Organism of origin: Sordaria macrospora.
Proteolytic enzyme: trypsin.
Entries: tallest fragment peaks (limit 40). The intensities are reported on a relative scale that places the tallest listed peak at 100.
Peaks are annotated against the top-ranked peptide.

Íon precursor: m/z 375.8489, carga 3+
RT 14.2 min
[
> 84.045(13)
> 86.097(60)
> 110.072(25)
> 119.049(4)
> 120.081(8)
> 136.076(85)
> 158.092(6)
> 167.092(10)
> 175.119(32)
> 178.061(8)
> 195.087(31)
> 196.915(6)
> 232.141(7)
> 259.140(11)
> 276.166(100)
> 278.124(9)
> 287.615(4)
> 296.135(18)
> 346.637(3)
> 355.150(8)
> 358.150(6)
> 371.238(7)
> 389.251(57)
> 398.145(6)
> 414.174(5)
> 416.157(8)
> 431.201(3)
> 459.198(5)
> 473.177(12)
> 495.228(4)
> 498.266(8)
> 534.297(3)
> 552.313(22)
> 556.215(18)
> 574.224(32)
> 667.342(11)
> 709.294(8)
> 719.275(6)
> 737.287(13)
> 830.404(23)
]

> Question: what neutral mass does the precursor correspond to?
1124.525 Da [(m/z − 1.00728) × 3].

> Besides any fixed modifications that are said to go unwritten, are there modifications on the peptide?
None.

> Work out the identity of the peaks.
y1 +R at 175.119 | y2 +T at 276.166 | y3 +L at 389.251 | y4 +Y at 552.313 | y5 +D at 667.342 | y6 +Y at 830.404 | b3 +TGH at 296.135 | b4 +Y at 459.198 | b5 +D at 574.224 | b5(2+) at 287.615 | b6 +Y at 737.287 | y1-NH3 at 158.092 | y2-NH3 at 259.140 | y3-H2O at 371.238 | y4-H2O at 534.297 | b3-H2O at 278.124 | b5-H2O at 556.215 | b6-H2O at 719.275 | a4 at 431.201 | a6 at 709.294 | internal-GH-CO at 167.092 | internal-GH at 195.087 | internal-GHY at 358.150 | internal-HYD at 416.157 | internal-GHYD at 473.177 | immonium L/I at 86.097 | immonium H at 110.072 | immonium Y at 136.076

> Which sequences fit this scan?
TGHYDYLTR
Posterior probability: 99%
Competing matches: none close